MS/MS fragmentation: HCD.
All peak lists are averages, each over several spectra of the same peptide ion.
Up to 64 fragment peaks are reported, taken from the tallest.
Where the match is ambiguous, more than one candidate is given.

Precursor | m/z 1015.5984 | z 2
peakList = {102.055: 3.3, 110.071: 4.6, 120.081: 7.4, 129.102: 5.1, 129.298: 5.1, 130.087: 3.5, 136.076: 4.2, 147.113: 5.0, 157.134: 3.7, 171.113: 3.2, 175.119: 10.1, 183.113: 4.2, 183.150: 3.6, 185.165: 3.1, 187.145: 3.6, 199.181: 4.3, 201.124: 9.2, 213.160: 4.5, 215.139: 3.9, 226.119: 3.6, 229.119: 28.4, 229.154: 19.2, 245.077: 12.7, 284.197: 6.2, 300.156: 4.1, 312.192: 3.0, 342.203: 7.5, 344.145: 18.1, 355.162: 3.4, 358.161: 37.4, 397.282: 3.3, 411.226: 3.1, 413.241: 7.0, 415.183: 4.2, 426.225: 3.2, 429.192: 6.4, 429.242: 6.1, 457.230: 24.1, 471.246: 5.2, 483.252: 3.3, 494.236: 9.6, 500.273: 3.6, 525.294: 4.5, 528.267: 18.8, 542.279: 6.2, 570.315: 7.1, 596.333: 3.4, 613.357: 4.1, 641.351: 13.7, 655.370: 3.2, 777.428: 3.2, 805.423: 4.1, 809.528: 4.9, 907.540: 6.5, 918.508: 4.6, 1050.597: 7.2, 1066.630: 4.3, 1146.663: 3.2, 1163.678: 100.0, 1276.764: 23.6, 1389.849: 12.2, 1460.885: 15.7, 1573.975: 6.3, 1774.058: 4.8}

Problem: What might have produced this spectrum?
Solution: LDEVIALLPGAERPTILPL (confident, 99%)

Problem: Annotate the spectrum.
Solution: [(229.154, "y(2)"), (809.528, "y(7)"), (1066.630, "y(10)"), (1163.678, "y(11)"), (1276.764, "y(12)"), (1389.849, "y(13)"), (1460.885, "y(14)"), (1573.975, "y(15)"), (229.119, "b(2)"), (358.161, "b(3)"), (457.230, "b(4)"), (570.315, "b(5)"), (641.351, "b(6)"), (1146.663, "y(11)-NH3"), (201.124, "a(2)"), (613.357, "a(6)"), (185.165, "VI-CO internal"), (187.145, "TI-CO internal"), (213.160, "VI internal"), (215.139, "TI internal"), (226.119, "PGA internal"), (245.077, "DE internal"), (284.197, "VIA internal"), (312.192, "PTI internal"), (342.203, "EVI internal"), (344.145, "DEV internal"), (355.162, "PGAE internal"), (397.282, "VIAL internal"), (413.241, "EVIA internal"), (102.055, "imm. E")]

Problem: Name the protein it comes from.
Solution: ATP phosphoribosyltransferase (hisG, P60757), residues 238 to 256.

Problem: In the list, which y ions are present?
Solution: y2, y7, y10, y11, y12, y13, y14 and y15.